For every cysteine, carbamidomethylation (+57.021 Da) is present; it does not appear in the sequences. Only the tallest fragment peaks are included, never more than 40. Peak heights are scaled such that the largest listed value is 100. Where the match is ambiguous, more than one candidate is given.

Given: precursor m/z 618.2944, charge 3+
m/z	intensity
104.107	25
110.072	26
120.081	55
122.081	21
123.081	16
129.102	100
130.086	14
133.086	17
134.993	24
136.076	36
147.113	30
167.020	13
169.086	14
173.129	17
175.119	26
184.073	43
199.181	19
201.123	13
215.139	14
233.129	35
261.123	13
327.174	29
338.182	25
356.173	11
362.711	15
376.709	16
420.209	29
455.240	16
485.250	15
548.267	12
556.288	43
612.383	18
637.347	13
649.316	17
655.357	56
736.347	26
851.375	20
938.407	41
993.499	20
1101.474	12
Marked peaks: {"y1": 147.113, "y4": 420.209, "y5": 548.267, "y6": 649.316, "y7": 736.347, "y8": 851.375, "y9": 938.407, "y10": 1101.474, "b2": 201.123, "b3": 338.182, "b4": 485.250, "b5": 556.288, "b6": 655.357, "b7++": 376.709, "y1-H2O": 129.102, "y1-NH3": 130.086, "b6-H2O": 637.347, "a2": 173.129, "internal PY-CO": 233.129, "internal PY": 261.123, "internal HFA": 356.173, "internal VHFA": 455.240, "imm. H": 110.072, "imm. F": 120.081, "imm. Y": 136.076}
Putative peptide: TVHFAVPYSDSTQGSEK (99%)
Chemical formula: C81H121N21O29 | Calculated monoisotopic mass: 1851.8639 Da | Precursor mass error: -1.4 ppm | Intensity explained: 69% | Bonds covered: 13 of 16 | Observed mass: 1851.861 Da | Order taken from the database: T1-V2, G14-E16

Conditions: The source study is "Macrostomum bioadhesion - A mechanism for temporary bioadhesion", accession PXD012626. The specimen is from Macrostomum lignano. The sample: strain: DV1. Digestion: trypsin. The measurements used Q Exactive as the mass spectrometer and HCD for fragmentation.